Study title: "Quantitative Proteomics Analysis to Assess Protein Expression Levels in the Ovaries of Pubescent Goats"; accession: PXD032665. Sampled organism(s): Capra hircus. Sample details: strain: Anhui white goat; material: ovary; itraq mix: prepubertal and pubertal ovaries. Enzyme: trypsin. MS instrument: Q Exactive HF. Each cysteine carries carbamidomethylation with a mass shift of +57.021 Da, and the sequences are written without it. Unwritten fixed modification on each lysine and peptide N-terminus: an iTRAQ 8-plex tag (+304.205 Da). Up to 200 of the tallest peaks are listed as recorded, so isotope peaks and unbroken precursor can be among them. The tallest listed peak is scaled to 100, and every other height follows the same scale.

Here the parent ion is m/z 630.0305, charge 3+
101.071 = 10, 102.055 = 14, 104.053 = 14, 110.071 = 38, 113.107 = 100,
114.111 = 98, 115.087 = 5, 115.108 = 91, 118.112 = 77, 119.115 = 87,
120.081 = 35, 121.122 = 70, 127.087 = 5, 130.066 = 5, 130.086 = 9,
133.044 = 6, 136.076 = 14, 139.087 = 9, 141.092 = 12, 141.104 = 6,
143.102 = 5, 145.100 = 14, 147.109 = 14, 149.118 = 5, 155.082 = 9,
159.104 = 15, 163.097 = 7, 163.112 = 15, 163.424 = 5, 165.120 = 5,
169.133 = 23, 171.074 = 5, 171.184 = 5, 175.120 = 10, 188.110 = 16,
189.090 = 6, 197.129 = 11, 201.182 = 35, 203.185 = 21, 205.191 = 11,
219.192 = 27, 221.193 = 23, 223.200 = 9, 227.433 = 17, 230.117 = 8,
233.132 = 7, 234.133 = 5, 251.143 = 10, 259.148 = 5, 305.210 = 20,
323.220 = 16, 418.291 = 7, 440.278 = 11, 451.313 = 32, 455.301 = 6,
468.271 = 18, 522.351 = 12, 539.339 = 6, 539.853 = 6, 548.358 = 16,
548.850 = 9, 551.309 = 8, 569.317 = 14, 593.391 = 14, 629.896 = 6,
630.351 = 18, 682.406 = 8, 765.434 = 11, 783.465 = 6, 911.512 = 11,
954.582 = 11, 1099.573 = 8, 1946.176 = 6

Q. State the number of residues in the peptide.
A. A total of 12 residues.

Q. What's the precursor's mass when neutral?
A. The calculation (m/z − 1.00728) × 3 returns 1887.070 Da.

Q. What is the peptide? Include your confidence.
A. YTLTQMGPVAAK
Certainty: secure, 99%

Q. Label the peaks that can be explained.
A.
y1 +K: 451.31
y2 +A: 522.35
y3 +A: 593.39
b1 +Y: 468.27
b2 +T: 569.32
b3 +L: 682.41
b4 +T: 783.47
b5 +Q: 911.51
b7 +MG: 1099.57
b2-H2O: 551.31
b4-H2O: 765.43
a1: 440.28
imm(Q): 101.07
imm(M): 104.05
imm(Y): 136.08
whole tag: 305.21
reporter: 113.11
reporter: 114.11
reporter: 115.11
reporter: 118.11
reporter: 119.12
reporter: 121.12

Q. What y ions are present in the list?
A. y1, y2 and y3.